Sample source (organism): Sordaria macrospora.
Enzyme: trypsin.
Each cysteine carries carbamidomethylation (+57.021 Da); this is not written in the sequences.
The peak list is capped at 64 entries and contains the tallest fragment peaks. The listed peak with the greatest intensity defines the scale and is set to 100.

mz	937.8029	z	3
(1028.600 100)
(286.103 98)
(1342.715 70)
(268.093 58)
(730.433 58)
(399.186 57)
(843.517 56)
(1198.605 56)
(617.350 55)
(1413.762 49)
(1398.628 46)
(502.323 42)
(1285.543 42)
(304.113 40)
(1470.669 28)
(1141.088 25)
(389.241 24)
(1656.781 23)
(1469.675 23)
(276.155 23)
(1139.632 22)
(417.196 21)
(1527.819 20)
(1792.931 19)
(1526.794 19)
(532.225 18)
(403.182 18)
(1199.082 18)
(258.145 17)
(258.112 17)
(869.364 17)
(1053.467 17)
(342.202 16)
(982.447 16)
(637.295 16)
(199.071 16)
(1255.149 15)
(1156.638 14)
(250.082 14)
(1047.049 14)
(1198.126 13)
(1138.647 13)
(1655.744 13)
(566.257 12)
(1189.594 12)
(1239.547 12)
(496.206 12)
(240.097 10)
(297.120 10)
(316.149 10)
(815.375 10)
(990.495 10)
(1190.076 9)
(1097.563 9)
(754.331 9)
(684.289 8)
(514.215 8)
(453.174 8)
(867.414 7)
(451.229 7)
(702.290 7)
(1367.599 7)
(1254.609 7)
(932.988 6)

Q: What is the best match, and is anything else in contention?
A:
  (ac)-SSSLDSTLDAHELAGEQGQLLDLLEK [99%]

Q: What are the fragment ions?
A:
m/z 199.071: b2-18
m/z 258.145: y2-18
m/z 276.155: y2
m/z 286.103: b3-18
m/z 304.113: b3
m/z 316.149: int SLD
m/z 342.202: int LLD
m/z 389.241: y3
m/z 399.186: b4-18
m/z 403.182: int SSLD
m/z 417.196: b4
m/z 451.229: int AHEL
m/z 453.174: int DAHE
m/z 502.323: y4
m/z 514.215: b5-18
m/z 532.225: b5
m/z 617.350: y5
m/z 702.290: b7-18
m/z 730.433: y6
m/z 815.375: b8-18
m/z 843.517: y7
m/z 1028.600: y9
m/z 1138.647: y10-18
m/z 1139.632: y10-17
m/z 1156.638: y10
m/z 1189.594: y22-17^2
m/z 1285.543: b12
m/z 1342.715: y12
m/z 1398.628: b13
m/z 1413.762: y13
m/z 1469.675: b14
m/z 1470.669: b14 M+1
m/z 1655.744: b16
m/z 1792.931: y16

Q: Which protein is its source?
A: Uncharacterized protein (SMACR_01469, A0A8S8ZTA1), residues 2 to 27.

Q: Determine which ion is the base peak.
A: The peak at m/z 1028.600 comes from y9, that is, the last 9 residues (GQLLDLLEK), charge 1+.